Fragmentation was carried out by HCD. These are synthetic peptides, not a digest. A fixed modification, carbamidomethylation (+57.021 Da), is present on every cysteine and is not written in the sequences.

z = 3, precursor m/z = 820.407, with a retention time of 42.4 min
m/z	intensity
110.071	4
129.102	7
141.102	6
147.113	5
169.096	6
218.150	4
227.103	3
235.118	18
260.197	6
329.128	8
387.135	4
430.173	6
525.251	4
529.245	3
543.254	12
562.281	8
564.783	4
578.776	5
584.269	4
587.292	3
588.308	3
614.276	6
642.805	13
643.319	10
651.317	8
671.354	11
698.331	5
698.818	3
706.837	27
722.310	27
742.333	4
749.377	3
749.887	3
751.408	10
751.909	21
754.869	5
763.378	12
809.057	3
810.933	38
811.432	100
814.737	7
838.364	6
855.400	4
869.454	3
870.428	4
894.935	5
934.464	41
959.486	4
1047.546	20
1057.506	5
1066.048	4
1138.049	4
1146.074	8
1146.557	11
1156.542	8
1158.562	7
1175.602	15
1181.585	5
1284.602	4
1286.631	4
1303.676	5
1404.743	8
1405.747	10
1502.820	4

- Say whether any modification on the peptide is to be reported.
  Nope.

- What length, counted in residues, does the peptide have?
  Residue count: 21.

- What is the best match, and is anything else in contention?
  PACTLKPECVQQLLVCSQEAK, confident

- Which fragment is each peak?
  y1: 147.113
y2: 218.150
y5: 562.281
y6: 722.310
y8: 934.464
y9: 1047.546
y10: 1175.602
y10²⁺: 588.308
y11: 1303.676
y15²⁺: 894.935
y18²⁺: 1066.048
y19²⁺: 1146.074
y20²⁺: 1181.585
b2: 169.096
b3: 329.128
b4: 430.173
b5: 543.254
b6: 671.354
b9²⁺: 529.245
b10: 1156.542
b10²⁺: 578.776
b11: 1284.602
b11²⁺: 642.805
b12²⁺: 706.837
b13²⁺: 763.378
b15²⁺: 869.454
y1-H2O: 129.102
y10-NH3: 1158.562
y11-NH3: 1286.631
b5-H2O: 525.251
b12-NH3²⁺: 698.331
b13-NH3²⁺: 754.869
a2: 141.102
prec-NH3³⁺: 814.737
internal PE: 227.103
internal PEC: 387.135